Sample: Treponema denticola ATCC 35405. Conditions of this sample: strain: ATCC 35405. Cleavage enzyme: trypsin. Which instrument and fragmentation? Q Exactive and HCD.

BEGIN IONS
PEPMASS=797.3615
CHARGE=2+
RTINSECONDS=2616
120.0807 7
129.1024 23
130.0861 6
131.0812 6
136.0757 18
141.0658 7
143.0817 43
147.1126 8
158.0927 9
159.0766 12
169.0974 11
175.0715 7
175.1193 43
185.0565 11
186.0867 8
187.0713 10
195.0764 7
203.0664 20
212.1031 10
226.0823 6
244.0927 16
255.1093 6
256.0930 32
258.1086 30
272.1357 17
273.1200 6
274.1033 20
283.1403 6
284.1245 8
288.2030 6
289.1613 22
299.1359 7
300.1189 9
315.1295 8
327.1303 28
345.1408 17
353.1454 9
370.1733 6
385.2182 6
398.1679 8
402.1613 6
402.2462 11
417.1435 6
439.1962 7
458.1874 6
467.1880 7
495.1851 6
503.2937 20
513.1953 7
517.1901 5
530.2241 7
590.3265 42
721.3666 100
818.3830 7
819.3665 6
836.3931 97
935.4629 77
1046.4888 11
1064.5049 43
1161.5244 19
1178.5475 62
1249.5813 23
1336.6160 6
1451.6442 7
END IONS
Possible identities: {"AADSANEVDMSTINR": "99%"}
Matched intensity: 85%
Protein match: Flagellar Assembly Protein A N-terminal region domain-containing protein (TDE_1398, Q73MV8)
Location: 99-113
Species: Treponema denticola
Precursor neutral mass: 1592.708 Da
Residues the ladder does not order: none
Assignments: 131.0812 int(SA-CO), 141.0658 int(SA-H2O), 143.0817 b2, 158.0927 y1-NH3, 159.0766 int(SA), 175.0715 int(DS-CO), 175.1193 y1, 185.0565 int(DS-H2O), 186.0867 int(AN), 187.0713 int(AD), 203.0664 int(DS), 226.0823 int(NE-H2O), 244.0927 int(NE), 255.1093 int(SAN-H2O), 256.0930 int(ADS-H2O), 258.1086 b3, 272.1357 y2-NH3, 273.1200 int(SAN), 274.1033 int(ADS), 289.1613 y2, 315.1295 int(ANE), 327.1303 b4-H2O, 345.1408 b4, 385.2182 y3-NH3, 398.1679 b5-H2O, 402.1613 int(SANE), 402.2462 y3, 458.1874 int(NEVD), 503.2937 y4, 513.1953 b6-NH3, 530.2241 b6, 590.3265 y5, 721.3666 y6, 818.3830 y7-H2O, 819.3665 y7-NH3, 836.3931 y7, 935.4629 y8, 1046.4888 y9-H2O, 1064.5049 y9, 1161.5244 y10-NH3, 1178.5475 y10, 1249.5813 y11, 1336.6160 y12, 1451.6442 y13